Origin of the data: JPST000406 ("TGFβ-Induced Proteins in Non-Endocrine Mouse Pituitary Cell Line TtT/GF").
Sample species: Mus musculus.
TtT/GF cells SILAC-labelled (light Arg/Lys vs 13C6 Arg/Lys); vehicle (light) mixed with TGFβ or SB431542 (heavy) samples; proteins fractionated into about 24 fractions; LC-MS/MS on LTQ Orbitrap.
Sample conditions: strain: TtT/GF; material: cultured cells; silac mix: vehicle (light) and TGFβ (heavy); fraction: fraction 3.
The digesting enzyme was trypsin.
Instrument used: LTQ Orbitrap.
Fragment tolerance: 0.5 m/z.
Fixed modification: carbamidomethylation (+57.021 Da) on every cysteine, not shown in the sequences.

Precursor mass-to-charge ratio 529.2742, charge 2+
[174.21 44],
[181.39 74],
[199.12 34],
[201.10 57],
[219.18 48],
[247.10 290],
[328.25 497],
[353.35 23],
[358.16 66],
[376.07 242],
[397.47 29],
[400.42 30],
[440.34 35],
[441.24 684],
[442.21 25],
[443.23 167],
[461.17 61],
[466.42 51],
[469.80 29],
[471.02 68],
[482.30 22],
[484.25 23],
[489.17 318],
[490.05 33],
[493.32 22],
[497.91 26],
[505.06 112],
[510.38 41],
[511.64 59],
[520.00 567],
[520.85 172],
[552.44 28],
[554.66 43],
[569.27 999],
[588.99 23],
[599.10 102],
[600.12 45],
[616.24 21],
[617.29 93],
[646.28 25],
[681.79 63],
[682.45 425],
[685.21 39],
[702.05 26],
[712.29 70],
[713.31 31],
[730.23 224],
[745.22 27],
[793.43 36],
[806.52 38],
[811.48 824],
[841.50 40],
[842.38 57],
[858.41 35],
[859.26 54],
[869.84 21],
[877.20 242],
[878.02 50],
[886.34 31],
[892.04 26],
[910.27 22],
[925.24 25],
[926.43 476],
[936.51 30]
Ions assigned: 219.18 -> a2; 247.10 -> b2; 328.25 -> y2; 358.16 -> b3-H2O; 376.07 -> b3; 441.24 -> y3; 442.21 -> y3 isotope; 489.17 -> b4; 490.05 -> b4 isotope; 520.00 -> p-H2O++; 569.27 -> y4; 599.10 -> b5-H2O; 617.29 -> b5; 682.45 -> y5; 712.29 -> b6-H2O; 730.23 -> b6; 793.43 -> y6-H2O; 811.48 -> y6; 877.20 -> b7; 878.02 -> b7 isotope; 926.43 -> y7
Sequences that fit:
* MDELQLFR(+6): 99%
PTMs: a heavy SILAC label on R8
Explained intensity: 77%
Bonds covered: 7 of 7
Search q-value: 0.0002
Source protein: Transitional endoplasmic reticulum ATPase (Vcp, Q01853)
Residues: 46-53
Taxon: Mus musculus
Residues whose order the peaks leave open: none